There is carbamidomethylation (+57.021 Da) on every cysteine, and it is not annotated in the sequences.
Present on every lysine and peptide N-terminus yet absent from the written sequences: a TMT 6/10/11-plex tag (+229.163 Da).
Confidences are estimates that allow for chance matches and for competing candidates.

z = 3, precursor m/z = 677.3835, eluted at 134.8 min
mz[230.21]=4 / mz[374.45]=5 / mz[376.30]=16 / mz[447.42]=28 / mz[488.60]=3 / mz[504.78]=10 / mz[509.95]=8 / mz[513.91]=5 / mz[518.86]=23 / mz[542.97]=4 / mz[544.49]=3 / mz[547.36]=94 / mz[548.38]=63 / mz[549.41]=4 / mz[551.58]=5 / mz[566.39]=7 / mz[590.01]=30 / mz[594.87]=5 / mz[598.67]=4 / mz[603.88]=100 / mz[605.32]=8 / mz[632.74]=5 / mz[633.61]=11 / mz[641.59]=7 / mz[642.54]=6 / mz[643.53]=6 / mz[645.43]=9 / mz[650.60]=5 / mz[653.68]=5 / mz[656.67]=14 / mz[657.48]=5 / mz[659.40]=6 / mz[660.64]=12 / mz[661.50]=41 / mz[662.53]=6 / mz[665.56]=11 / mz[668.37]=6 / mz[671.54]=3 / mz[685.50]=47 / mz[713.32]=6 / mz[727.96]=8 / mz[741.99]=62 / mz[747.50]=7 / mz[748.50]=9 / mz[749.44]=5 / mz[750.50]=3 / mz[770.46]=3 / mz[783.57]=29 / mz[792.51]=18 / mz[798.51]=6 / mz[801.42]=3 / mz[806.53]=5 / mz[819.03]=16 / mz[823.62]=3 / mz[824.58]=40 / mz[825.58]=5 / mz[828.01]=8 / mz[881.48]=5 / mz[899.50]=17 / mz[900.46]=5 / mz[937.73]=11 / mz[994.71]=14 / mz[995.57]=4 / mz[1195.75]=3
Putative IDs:
* EYYLTHGLYLTAK: almost certain
Chemical formula: C91[13C]8H150N18[15N]2O25; Calculated monoisotopic mass: 2029.1290 Da; Mass error: -0.2 ppm; Share of listed intensity explained: 73%; Cleavages seen: 9 of 12; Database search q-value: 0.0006; Protein: GPI-anchor transamidase component PIGU (PIGU, Q9H490); Taxon: Homo sapiens; Neutral mass: 2029.129 Da; Order taken from the database: E1-L4
Ion assignments:
mz[230.21]=4 ? / mz[374.45]=5 ? / mz[376.30]=16 y1 / mz[447.42]=28 y2 / mz[488.60]=3 ? / mz[504.78]=10 ? / mz[509.95]=8 ? / mz[513.91]=5 ? / mz[518.86]=23 b6++ / mz[542.97]=4 ? / mz[544.49]=3 ? / mz[547.36]=94 b7++ / mz[548.38]=63 y3 / mz[549.41]=4 y3 isotope / mz[551.58]=5 ? / mz[566.39]=7 y8++ / mz[590.01]=30 ? / mz[594.87]=5 b8-H2O++ / mz[598.67]=4 ? / mz[603.88]=100 b8++ / mz[605.32]=8 ? / mz[632.74]=5 ? / mz[633.61]=11 ? / mz[641.59]=7 ? / mz[642.54]=6 ? / mz[643.53]=6 y4-H2O / mz[645.43]=9 ? / mz[650.60]=5 ? / mz[653.68]=5 ? / mz[656.67]=14 ? / mz[657.48]=5 ? / mz[659.40]=6 ? / mz[660.64]=12 ? / mz[661.50]=41 y4 / mz[662.53]=6 y4 isotope / mz[665.56]=11 ? / mz[668.37]=6 ? / mz[671.54]=3 ? / mz[685.50]=47 b9++ or b3 / mz[713.32]=6 ? / mz[727.96]=8 ? / mz[741.99]=62 b10++ / mz[747.50]=7 ? / mz[748.50]=9 ? / mz[749.44]=5 ? / mz[750.50]=3 ? / mz[770.46]=3 a4 / mz[783.57]=29 b11-H2O++ / mz[792.51]=18 b11++ / mz[798.51]=6 b4 / mz[801.42]=3 ? / mz[806.53]=5 y5-H2O / mz[819.03]=16 b12-H2O++ / mz[823.62]=3 ? / mz[824.58]=40 y5 / mz[825.58]=5 y5 isotope / mz[828.01]=8 ? / mz[881.48]=5 b5-H2O / mz[899.50]=17 b5 / mz[900.46]=5 b5 isotope / mz[937.73]=11 y6 / mz[994.71]=14 y7 / mz[995.57]=4 y7 isotope / mz[1195.75]=3 ?

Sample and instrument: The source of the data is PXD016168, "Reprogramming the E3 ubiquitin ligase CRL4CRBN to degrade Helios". Source species: Homo sapiens. The sample: run type: fraction series; strain: Jurkat; material: cells; health: T-cell acute lymphoblastic leukemia cell line; time: 4 hours; tmt channels: vehicle (DMSO) x3, ALV1 1 µM, ALV2 1 µM; fraction: 22. The digest was prepared with trypsin. The instrument in this experiment was Orbitrap Fusion Lumos; ions were fragmented by CID. Fragment m/z values are accurate only to about 0.5.